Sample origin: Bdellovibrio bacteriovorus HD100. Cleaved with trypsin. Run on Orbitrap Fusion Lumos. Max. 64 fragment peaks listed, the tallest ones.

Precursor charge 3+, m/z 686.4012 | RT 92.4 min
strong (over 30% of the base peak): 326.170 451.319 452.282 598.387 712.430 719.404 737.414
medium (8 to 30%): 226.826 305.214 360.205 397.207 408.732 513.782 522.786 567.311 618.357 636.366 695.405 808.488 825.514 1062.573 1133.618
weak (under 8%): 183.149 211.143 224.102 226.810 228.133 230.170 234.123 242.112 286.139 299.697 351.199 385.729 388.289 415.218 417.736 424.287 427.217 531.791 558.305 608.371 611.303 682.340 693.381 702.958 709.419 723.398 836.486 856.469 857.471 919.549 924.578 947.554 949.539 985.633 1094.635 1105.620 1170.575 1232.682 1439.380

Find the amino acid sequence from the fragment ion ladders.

Charge 3+ and m/z 686.4012 put the neutral mass of the precursor at 2056.182 Da.

Start at 19.018 (water plus a proton) and follow the y series from the C-terminus:
y1 451.319: +432.301 = K(+304.21)
y2 598.387: +147.068 = F
y3 712.430: +114.043 = N
y4 825.514: +113.084 = L/I
y5 924.578: +99.064 = V
Spacing between the final y ion and MH+: 1132.61 = a gap that this step does not resolve

The b ladder begins at 1.007 (a proton) and is read from the N-terminus:
b1 452.282: +451.275 = F with the terminal +304.21
b3 636.366: +184.084 = a gap that fits P + S (order open)
b4 737.414: +101.048 = T
b6 947.554: +210.140 = a gap that fits L/I + P (order open)
b7 1062.573: +115.019 = D
b8 1133.618: +71.045 = A
b9 1232.682: +99.064 = V

These steps get as far as (tmtpro)-F(184.084 Da)T(210.140 Da)DAVLNFK(tmtpro), leaving the gaps open. Mass does not tell L from I, so L stands for either.

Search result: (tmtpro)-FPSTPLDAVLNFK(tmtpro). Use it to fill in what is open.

PS weighs 184.085, for the gap of 184.084.
PL weighs 210.137, for the gap of 210.140.
Peptide mass: 2056.185 Da (calculated).

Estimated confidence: 99%
Peaks accounted for:
183.149 → internal PL-CO
211.143 → internal PL
228.133 → internal LN
286.139 → internal PST
299.697 → y2++
305.214 → cleaved tag
326.170 → internal PLD
397.207 → internal PLDA
424.287 → a1
427.217 → internal TPLD
451.319 → y1
452.282 → b1
598.387 → y2
608.371 → a3
611.303 → internal PSTPLD
618.357 → b3-H2O
636.366 → b3
695.405 → y3-NH3
709.419 → a4
712.430 → y3
719.404 → b4-H2O
737.414 → b4
808.488 → y4-NH3
825.514 → y4
919.549 → a6
924.578 → y5
947.554 → b6
1062.573 → b7
1105.620 → a8
1133.618 → b8
1232.682 → b9